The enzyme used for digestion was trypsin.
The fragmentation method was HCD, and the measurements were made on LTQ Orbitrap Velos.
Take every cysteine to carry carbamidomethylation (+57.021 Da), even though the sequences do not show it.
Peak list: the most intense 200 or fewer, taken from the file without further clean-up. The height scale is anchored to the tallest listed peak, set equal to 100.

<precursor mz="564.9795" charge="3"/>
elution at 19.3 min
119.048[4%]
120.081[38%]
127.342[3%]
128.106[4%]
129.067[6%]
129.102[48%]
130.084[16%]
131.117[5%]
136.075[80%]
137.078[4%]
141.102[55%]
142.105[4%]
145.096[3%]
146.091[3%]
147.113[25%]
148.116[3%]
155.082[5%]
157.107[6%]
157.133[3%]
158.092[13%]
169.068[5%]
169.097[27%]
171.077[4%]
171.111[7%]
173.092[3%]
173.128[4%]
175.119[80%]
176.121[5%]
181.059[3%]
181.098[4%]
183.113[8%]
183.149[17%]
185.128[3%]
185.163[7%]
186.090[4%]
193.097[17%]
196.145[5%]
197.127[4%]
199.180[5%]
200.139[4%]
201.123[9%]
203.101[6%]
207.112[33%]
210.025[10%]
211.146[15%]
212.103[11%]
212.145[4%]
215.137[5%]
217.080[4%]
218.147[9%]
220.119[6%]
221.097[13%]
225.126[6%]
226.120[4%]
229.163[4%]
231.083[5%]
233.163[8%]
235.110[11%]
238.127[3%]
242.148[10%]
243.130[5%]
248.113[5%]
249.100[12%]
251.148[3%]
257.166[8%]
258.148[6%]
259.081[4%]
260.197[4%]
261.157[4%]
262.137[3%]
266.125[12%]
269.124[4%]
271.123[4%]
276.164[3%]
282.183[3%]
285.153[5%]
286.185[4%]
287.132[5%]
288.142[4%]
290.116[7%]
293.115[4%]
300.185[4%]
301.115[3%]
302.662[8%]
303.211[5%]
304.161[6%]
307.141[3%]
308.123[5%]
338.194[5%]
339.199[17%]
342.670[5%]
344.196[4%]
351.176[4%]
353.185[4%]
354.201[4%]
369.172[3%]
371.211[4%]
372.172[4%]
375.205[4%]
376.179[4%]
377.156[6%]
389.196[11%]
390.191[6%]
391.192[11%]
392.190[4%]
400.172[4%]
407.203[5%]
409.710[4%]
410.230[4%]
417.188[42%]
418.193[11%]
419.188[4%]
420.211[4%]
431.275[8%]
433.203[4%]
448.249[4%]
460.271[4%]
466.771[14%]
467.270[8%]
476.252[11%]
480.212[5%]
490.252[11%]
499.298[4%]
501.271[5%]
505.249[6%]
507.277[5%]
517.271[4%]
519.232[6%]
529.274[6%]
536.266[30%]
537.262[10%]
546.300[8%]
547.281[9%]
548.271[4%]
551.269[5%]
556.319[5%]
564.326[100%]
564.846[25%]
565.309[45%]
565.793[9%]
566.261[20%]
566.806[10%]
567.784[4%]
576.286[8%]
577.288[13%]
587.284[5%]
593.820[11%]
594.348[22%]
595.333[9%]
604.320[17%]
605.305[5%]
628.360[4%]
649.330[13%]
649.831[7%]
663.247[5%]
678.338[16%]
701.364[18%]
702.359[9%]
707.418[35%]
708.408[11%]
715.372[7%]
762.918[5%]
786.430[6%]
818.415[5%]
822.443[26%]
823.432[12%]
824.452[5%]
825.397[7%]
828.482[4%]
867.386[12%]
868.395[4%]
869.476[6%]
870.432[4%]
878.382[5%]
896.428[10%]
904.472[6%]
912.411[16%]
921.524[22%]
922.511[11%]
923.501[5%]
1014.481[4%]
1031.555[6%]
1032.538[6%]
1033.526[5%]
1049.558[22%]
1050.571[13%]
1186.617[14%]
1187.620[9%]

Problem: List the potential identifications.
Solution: PAPLQHQVDIYQKR (firm)

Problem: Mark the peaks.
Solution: 136.08: imm Y | 137.08: imm Y 13C | 141.10: a2 | 142.11: a2 13C | 157.11: y1-H2O | 158.09: y1-NH3 | 169.10: b2 | 175.12: y1 | 176.12: y1 13C | 282.18: int. APL | 286.19: y2-NH3 | 303.21: y2 | 339.20: int. PLQ | 431.28: y3 | 593.82: y9++ | 604.32: int. PLQHQ | 649.33: y10-NH3++ | 649.83: y10-NH3++ 13C | 707.42: y5 | 762.92: y12++ | 822.44: y6 | 904.47: y7-NH3 | 921.52: y7 | 1031.56: y8-H2O | 1032.54: y8-NH3 | 1049.56: y8 | 1050.57: y8 13C | 1186.62: y9 | 1187.62: y9 13C

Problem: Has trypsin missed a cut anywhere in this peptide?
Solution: Missed sites: 1, after K13.